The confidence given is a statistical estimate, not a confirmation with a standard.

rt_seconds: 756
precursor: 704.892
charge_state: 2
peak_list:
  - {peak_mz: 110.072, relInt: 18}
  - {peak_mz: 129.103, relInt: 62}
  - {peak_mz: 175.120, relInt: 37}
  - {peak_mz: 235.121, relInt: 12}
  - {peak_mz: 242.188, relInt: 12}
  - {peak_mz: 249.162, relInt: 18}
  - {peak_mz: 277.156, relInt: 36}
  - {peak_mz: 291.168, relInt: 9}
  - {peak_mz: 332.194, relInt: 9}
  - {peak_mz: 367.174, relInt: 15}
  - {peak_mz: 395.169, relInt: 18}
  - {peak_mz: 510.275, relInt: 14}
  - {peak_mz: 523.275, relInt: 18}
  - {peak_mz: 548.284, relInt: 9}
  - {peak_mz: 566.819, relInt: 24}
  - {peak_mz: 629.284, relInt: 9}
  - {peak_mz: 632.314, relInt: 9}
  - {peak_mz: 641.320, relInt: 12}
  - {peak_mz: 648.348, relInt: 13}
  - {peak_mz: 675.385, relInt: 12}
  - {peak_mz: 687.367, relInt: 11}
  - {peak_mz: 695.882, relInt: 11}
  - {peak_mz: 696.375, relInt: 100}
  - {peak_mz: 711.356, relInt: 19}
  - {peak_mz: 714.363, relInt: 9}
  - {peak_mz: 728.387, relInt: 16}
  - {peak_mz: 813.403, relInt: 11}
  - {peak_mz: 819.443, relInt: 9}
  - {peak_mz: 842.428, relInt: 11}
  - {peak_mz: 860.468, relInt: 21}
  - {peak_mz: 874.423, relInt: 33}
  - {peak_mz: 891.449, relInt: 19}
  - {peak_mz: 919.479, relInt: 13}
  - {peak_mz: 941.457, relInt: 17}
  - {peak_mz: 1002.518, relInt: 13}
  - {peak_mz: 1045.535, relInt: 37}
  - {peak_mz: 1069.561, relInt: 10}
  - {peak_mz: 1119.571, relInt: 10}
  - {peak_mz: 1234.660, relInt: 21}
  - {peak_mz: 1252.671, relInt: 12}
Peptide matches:
* LYLKYGPNRER [secure]
PTMs: none
Formula: C64H101N19O17
Calculated mass: 1407.7623 Da
Backbone bonds with an ion: 6 of 10
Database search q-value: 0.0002
Protein: Small ribosomal subunit protein uS8 (rpsH, A0A8S0Y202)
Position in protein: 62-72
Organism: Acididesulfobacillus acetoxydans
Assigned peaks: 175.120 (y1), 242.188 (int LK), 249.162 (a2), 277.156 (b2), 332.194 (b5-H2O++), 510.275 (y8++), 566.819 (y9++), 648.348 (y10++), 695.882 (prec-H2O++), 696.375 (prec-NH3++), 711.356 (y6-NH3), 728.387 (y6), 874.423 (y7-NH3), 891.449 (y7), 1002.518 (y8-NH3), 1234.660 (b10)

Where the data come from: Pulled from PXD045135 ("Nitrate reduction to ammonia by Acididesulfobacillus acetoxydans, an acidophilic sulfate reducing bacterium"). Source organism: Acididesulfobacillus acetoxydans. Experimental condition: strain: DSM 29876; material: cells; medium: anoxic basal medium with glycerol and yeast extract; time: mid-exponential phase; treatment: sulfate as electron acceptor (20 mM sulfate). Peptides were generated by digestion with trypsin. Instrument: Orbitrap Exploris 480, HCD.